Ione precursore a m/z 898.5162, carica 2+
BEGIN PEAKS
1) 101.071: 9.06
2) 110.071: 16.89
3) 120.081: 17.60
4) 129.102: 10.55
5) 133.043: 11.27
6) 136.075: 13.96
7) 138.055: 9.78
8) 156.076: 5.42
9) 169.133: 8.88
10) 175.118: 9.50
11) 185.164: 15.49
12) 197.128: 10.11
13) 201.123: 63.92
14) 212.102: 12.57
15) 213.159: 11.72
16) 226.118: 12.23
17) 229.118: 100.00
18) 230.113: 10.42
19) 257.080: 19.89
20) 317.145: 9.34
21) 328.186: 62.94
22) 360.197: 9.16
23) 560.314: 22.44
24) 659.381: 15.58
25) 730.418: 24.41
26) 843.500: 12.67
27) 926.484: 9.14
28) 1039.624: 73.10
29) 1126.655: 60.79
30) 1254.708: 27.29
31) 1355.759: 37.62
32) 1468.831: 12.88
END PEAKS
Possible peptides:
* DIVLTQSPVLAVSLGQR, 0.99
Mods: none
Elemental formula: C79H138N22O25
Monoisotopic mass: 1795.0203 Da
Species: Rattus norvegicus
Stretches of unproven order: D1-I2, P8-V9, S13-L14, G15-Q16
Peak identities:
175.12  y1
360.20  y3
560.31  y5
659.38  y6
730.42  y7
843.50  y8
1039.62  y10
1126.66  y11
1254.71  y12
1355.76  y13
1468.83  y14
229.12  b2
328.19  b3
201.12  a2
169.13  int(PV-CO)
185.16  int(IV-CO)
197.13  int(PV)
212.10  int(TQ-H2O)
213.16  int(IV)
230.11  int(TQ)
317.15  int(TQS)
101.07  immonium Q

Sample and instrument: Species of origin: Rattus norvegicus. Recorded for this sample: method: nanoLC-MS/MS, data-dependent acquisition, label-free. Digestion of the proteins employed trypsin.